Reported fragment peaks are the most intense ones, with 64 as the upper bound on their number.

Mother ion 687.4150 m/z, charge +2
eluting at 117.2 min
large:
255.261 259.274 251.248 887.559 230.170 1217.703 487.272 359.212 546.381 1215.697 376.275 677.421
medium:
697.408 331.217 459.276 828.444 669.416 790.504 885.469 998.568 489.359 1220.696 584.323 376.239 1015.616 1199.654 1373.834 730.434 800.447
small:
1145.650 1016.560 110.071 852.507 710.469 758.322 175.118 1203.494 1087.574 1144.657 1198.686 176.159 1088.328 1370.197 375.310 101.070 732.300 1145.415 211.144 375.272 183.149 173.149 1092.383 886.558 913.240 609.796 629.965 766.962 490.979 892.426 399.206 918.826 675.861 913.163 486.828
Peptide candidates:
  [TMT6plex]-EQPLMGLK[TMT6plex]: 99%
PTMs: a TMT 6/10/11-plex tag on the N-terminus and a TMT 6/10/11-plex tag on K8
Precursor mass error: +0.0 ppm
Matched intensity: 47%
Backbone bonds with an ion: 7 of 7
Observed mass: 1372.815 Da
Order taken from the database: none
Peaks accounted for:
m/z 376.275: y1
m/z 489.359: y2
m/z 546.381: y3
m/z 677.421: y4
m/z 790.504: y5
m/z 887.559: y6
m/z 1015.616: y7
m/z 359.212: b1
m/z 487.272: b2
m/z 584.323: b3
m/z 697.408: b4
m/z 828.444: b5
m/z 885.469: b6
m/z 331.217: a1
m/z 459.276: a2
m/z 669.416: a4
m/z 399.206: internal PLMG
m/z 101.070: Imm-Q
m/z 230.170: cleaved tag

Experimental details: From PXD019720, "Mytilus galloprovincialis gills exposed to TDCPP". Biological source: Mytilus galloprovincialis. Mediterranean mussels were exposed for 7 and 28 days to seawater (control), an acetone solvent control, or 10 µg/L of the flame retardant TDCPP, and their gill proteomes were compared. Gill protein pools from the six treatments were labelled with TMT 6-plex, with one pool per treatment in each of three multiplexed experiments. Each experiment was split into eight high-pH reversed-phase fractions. Conditions of this sample: run type: fraction series; material: gills; mixed conditions: control, solvent control (acetone) and TDCPP 10 µg/L at 7 and 28 days; extract: high pH reversed-phase peptide fraction; fraction: fraction 5. The sample was digested using trypsin. Analysis was carried out on LTQ Orbitrap Elite.